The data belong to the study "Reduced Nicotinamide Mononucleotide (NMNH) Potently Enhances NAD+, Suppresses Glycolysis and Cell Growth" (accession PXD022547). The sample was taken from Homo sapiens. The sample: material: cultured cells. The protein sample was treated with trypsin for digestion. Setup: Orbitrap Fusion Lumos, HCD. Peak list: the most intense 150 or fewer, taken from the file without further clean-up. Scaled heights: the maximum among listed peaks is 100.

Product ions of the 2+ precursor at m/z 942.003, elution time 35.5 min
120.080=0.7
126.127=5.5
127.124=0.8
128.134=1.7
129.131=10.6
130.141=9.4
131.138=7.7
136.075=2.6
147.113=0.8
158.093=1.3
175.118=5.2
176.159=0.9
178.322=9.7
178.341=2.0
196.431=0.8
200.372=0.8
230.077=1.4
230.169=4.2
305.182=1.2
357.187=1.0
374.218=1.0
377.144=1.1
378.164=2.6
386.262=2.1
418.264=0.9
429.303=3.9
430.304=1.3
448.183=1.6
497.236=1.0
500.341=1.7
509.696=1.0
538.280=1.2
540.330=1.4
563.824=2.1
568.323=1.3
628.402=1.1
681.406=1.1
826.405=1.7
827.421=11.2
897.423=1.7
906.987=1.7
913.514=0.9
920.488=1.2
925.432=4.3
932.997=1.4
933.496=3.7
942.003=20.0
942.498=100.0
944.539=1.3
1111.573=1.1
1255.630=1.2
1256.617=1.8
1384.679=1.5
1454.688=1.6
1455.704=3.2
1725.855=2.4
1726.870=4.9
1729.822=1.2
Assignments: y1 +R at 175.118, y4 +AGA at 374.218, y8 at 826.405, y11 +ATL at 1111.573, y13 +GS at 1255.630, y16 +AGA at 1454.688, b2 +AK(tmt) at 429.303, b3 +A at 500.341, b5 +GA at 628.402, b9 at 944.539, y1-NH3 at 158.093, y4-NH3 at 357.187, b4-NH3 at 540.330, b11-H2O(2+) at 563.824, precursor-H2O(2+) at 932.997, precursor-NH3(2+) at 933.496, precursor(2+) at 942.003, imm. Y at 136.075, whole tag at 230.169, tag reporter at 126.127, tag reporter at 127.124, tag reporter at 128.134, tag reporter at 129.131, tag reporter at 130.141, tag reporter at 131.138, b2+i at 430.304
Interpretation: AK(tmt)AGAGSATLSMAYAGAR (85%)
Mods: a TMT 6/10/11-plex tag on K2
Chemical formula: C77[13C]4H136N23[15N]O25S
Monoisotopic mass: 1881.9934 Da
Share of listed intensity explained: 36%
Bonds covered: 8 of 17
From protein: Malate dehydrogenase, mitochondrial (MDH2, P40926)
Residues: 240-257
Species: Homo sapiens
Neutral mass: 1881.991 Da
Residues whose order the peaks leave open: A1-K2, G4-A5, G6-S7, A8-T9, S11-Y14, A15-A17